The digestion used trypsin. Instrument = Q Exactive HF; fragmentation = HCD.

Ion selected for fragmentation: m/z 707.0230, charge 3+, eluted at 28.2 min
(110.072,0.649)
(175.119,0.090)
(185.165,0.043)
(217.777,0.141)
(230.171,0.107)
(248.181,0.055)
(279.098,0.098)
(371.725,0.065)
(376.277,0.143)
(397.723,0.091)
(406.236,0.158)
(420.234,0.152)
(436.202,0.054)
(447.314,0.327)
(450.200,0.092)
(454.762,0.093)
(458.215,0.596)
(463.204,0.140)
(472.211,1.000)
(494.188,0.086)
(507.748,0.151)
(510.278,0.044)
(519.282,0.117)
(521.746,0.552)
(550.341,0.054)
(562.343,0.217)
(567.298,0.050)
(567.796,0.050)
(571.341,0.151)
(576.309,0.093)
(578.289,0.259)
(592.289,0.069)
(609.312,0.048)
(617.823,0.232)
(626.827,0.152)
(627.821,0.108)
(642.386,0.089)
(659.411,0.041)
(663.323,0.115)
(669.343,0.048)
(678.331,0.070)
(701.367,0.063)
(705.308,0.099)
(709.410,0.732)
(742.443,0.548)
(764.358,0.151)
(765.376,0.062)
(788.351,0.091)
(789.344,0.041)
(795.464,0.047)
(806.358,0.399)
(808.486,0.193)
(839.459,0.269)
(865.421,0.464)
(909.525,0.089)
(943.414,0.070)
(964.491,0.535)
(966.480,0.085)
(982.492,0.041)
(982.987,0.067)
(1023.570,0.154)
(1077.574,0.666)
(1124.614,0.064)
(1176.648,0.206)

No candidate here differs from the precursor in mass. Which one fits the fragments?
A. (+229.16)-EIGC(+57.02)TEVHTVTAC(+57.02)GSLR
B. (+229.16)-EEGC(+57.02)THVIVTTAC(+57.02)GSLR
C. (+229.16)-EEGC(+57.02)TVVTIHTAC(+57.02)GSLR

The peptide is (+229.16)-EEGC(+57.02)THVIVTTAC(+57.02)GSLR (B).

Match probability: 99%
Identified fragments: 175.119 y1, 592.289 y5, 663.323 y6, 865.421 y8, 964.491 y9, 1077.574 y10, 1176.648 y11, 705.308 b4, 806.358 b5, 943.414 b6, 472.211 b6²⁺, 521.746 b7²⁺, 578.289 b8²⁺, 627.821 b9²⁺, 788.351 b5-H2O, 463.204 b6-H2O²⁺, 669.343 b10-H2O²⁺, 110.072 imm(H), 230.171 cleaved tag